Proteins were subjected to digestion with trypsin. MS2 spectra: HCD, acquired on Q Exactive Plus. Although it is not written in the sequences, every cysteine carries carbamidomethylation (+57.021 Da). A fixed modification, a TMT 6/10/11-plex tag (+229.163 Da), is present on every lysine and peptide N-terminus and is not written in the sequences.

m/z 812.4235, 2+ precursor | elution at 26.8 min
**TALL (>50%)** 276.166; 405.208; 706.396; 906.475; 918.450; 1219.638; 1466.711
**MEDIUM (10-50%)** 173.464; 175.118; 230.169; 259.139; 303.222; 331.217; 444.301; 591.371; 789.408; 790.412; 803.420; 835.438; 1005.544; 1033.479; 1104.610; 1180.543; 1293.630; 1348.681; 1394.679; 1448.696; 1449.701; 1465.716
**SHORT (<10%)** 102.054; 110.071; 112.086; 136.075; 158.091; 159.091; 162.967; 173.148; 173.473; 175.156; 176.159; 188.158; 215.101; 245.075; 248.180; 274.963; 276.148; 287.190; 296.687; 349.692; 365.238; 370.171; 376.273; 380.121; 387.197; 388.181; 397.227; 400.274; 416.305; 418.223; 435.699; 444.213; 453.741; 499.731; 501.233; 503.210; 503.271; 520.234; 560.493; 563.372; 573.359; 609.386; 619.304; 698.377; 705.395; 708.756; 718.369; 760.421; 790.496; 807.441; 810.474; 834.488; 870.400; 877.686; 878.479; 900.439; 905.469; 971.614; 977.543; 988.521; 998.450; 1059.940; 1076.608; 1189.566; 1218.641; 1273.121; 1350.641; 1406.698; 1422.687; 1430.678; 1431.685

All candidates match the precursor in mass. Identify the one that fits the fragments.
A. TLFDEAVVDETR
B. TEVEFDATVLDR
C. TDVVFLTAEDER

A - TLFDEAVVDETR.

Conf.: secure
Ion assignments:
175.12  y(1)
276.17  y(2)
405.21  y(3)
520.23  y(4)
619.30  y(5)
718.37  y(6)
789.41  y(7)
918.45  y(8)
1033.48  y(9)
1180.54  y(10)
1293.63  y(11)
331.22  b(1)
444.30  b(2)
591.37  b(3)
706.40  b(4)
835.44  b(5)
906.48  b(6)
1005.54  b(7)
1104.61  b(8)
1219.64  b(9)
1348.68  b(10)
158.09  y(1)-NH3
259.14  y(2)-NH3
387.20  y(3)-H2O
388.18  y(3)-NH3
503.21  y(4)-NH3
900.44  y(8)-H2O
573.36  b(3)-H2O
303.22  a(1)
416.31  a(2)
563.37  a(3)
807.44  a(5)
878.48  a(6)
977.54  a(7)
803.42  prec-H2O^2
215.10  VD internal
245.08  DE internal
102.05  immonium E
112.09  immonium R-NH3
230.17  intact tag